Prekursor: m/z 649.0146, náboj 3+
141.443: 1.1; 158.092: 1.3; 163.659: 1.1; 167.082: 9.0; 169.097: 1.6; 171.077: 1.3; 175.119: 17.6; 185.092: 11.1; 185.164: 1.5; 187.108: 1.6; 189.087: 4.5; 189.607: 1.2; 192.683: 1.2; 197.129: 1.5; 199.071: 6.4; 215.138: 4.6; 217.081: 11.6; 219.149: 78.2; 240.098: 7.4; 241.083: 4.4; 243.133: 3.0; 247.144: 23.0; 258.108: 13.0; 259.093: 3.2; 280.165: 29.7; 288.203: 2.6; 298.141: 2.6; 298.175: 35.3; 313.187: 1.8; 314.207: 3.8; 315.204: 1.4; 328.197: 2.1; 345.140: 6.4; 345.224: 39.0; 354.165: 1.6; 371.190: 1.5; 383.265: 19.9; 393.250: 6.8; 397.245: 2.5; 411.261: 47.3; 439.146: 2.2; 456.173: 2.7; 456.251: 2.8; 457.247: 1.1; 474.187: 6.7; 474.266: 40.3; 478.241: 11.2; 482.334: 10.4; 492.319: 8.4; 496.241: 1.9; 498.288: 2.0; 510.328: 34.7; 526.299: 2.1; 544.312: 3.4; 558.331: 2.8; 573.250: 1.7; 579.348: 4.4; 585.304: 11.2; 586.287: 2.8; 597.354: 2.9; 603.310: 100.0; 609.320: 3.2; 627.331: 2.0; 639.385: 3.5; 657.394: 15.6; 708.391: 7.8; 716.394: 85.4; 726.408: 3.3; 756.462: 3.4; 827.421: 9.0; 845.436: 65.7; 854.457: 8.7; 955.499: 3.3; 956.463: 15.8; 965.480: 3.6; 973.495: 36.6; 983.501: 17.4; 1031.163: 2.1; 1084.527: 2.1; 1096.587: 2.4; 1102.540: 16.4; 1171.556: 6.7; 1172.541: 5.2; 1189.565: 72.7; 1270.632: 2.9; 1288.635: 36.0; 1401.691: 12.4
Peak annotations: 175.119 [y1]; 288.203 [y2]; 345.224 [y3]; 474.266 [y4]; 603.310 [y5]; 716.394 [y6]; 845.436 [y7]; 973.495 [y8]; 1102.540 [y9]; 1189.565 [y10]; 1288.635 [y11]; 247.144 [b2]; 544.312 [b5]; 657.394 [b6]; 756.462 [b7]; 158.092 [y1-NH3]; 328.197 [y3-NH3]; 456.251 [y4-H2O]; 585.304 [y5-H2O]; 586.287 [y5-NH3]; 827.421 [y7-H2O]; 956.463 [y8-NH3]; 478.241 [y8-H2O++]; 1084.527 [y9-H2O]; 1171.556 [y10-H2O]; 1172.541 [y10-NH3]; 1270.632 [y11-H2O]; 526.299 [b5-H2O]; 639.385 [b6-H2O]; 219.149 [a2]; 167.082 [internal PS-H2O]; 169.097 [internal VS-H2O]; 185.092 [internal PS]; 187.108 [internal VS]; 189.087 [internal SE-CO]; 197.129 [internal VP]; 199.071 [internal SE-H2O]; 215.138 [internal EI-CO]; 217.081 [internal SE]; 240.098 [internal EQ-H2O]; 241.083 [internal EE-H2O]; 243.133 [internal EI]; 258.108 [internal EQ]; 259.093 [internal EE]; 280.165 [internal PSL-H2O]; 298.175 [internal PSL]; 314.207 [internal SLL]; 345.140 [internal SEQ]; 371.190 [internal QEI]; 397.245 [internal VPSL]; 411.261 [internal PSLL]; 510.328 [internal PSLLV]
Assignment: FVPSLLVSEQEIEEGLR
Match confidence: 0.99
Other candidates: none close
Modifications: none
Monoisotopic mass: 1944.0204 Da
Intensity explained: 86%
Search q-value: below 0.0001
Species: Sordaria macrospora
Measured neutral mass: 1944.022 Da

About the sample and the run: The sample originates from Sordaria macrospora. Conditions of this sample: strain: R19027 (wild type); genotype: wild type; genome: PRJNA391581; material: mycelium; time: 7 days; medium: BMM liquid medium; method: trypsin digestion, pH 8. Digestion of the proteins employed trypsin.